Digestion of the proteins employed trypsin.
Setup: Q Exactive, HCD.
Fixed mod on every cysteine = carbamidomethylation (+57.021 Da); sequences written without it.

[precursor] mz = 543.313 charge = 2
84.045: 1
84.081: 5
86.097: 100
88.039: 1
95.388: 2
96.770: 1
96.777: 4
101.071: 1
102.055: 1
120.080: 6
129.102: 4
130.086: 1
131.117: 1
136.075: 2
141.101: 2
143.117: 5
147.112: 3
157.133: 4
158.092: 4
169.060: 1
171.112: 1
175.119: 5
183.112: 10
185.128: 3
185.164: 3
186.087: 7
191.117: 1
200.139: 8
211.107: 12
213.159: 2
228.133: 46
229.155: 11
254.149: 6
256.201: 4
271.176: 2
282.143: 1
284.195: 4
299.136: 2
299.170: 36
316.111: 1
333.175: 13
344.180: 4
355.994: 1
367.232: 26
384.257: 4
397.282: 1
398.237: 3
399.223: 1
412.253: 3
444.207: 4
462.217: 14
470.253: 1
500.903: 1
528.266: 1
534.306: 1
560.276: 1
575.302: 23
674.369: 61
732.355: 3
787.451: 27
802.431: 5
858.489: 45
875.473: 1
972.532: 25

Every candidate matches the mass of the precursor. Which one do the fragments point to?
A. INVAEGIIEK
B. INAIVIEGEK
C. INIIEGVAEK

B, that is, INAIVIEGEK. Matched b and y ions by option: 5 for A, 11 for B and 4 for C.

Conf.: very strong
Fragment assignments:
- 147.112: y1
- 333.175: y3
- 462.217: y4
- 575.302: y5
- 674.369: y6
- 787.451: y7
- 858.489: y8
- 972.532: y9
- 228.133: b2
- 299.170: b3
- 412.253: b4
- 129.102: y1-H2O
- 130.086: y1-NH3
- 444.207: y4-H2O
- 211.107: b2-NH3
- 282.143: b3-NH3
- 200.139: a2
- 271.176: a3
- 384.257: a4
- 534.306: p-H2O^2+
- 157.133: int(AI-CO)
- 158.092: int(NA-CO)
- 185.128: int(AI)
- 185.164: int(IV-CO)
- 186.087: int(NA)
- 213.159: int(IV)
- 284.195: int(AIV)
- 316.111: int(EGE)
- 397.282: int(AIVI)
- 398.237: int(NAIV)
- 399.223: int(VIEG)
- 84.045: imm. E-H2O
- 84.081: imm. K-NH3
- 86.097: imm. L/I
- 102.055: imm. E